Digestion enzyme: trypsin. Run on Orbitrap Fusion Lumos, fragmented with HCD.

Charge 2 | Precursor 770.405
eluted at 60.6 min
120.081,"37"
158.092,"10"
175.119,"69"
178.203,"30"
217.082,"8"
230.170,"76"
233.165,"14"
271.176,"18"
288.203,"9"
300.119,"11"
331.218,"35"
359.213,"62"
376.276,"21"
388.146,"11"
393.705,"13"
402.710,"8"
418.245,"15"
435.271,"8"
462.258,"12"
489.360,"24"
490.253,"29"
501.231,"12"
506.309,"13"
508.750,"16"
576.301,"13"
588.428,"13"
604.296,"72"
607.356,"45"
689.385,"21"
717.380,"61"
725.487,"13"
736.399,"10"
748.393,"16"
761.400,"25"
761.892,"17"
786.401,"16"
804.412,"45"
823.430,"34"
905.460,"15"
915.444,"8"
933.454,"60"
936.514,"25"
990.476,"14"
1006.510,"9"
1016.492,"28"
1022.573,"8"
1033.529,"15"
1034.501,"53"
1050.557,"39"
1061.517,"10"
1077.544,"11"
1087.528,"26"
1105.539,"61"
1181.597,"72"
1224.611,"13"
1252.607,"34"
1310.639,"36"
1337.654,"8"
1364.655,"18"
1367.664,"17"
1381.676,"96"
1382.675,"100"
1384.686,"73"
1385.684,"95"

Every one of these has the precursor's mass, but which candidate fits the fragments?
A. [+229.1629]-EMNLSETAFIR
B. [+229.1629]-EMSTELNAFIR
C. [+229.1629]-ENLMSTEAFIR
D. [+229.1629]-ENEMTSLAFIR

A fits best. Matched b and y ions: 19 for A, 11 for B, 14 for C and 9 for D.

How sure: 0.99
Matched peaks:
230.170,tag ion
604.296,b3
1181.597,y10
175.119,y1
359.213,b1
1105.539,b8
717.380,b4
933.454,b6
1034.501,b7
607.356,y5
804.412,b5
1050.557,y9
120.081,immonium F
331.218,a1
823.430,y7
1252.607,b9
490.253,b2
1016.492,b7-H2O
1087.528,b8-H2O
936.514,y8
761.400,parent-H2O²⁺
689.385,a4
271.176,y2-NH3
761.892,parent-NH3²⁺
786.401,b5-H2O
905.460,a6
418.245,y3-NH3
1033.529,y9-NH3
506.309,y4
576.301,a3
1224.611,a9
462.258,a2
1077.544,a8
736.399,y6
158.092,y1-NH3
288.203,y2
1006.510,a7
217.082,internal SE
435.271,y3
915.444,b6-H2O